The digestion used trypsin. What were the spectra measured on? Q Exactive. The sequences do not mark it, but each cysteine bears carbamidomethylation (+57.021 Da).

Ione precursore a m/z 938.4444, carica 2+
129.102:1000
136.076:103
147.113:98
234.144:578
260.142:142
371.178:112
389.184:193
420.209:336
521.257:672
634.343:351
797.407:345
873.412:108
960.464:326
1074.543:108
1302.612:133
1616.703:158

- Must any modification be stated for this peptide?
  Negative.

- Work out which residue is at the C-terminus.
  K = lysine.

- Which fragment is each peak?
  129.102 is y1-H2O+, 136.076 is Imm-Y, 147.113 is y1+, 234.144 is y2+, 260.142 is b2+, 371.178 is b3-H2O+, 389.184 is b3+, 420.209 is y4+, 521.257 is y5+, 634.343 is y6+, 797.407 is y7+, 960.464 is y8+, 1302.612 is y11+

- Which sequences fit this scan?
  {"MKEGQNDIYYITGESK": "confident, 99%"}

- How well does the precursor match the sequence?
  m/z calculated: 938.4433. Resulting error: +1.2 ppm.

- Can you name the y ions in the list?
  y1, y2, y4, y5, y6, y7, y8 and y11.

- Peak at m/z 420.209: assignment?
  Ion: y4+. m/z: 420.209. Corresponds to the last 4 residues (GESK), charge 1+.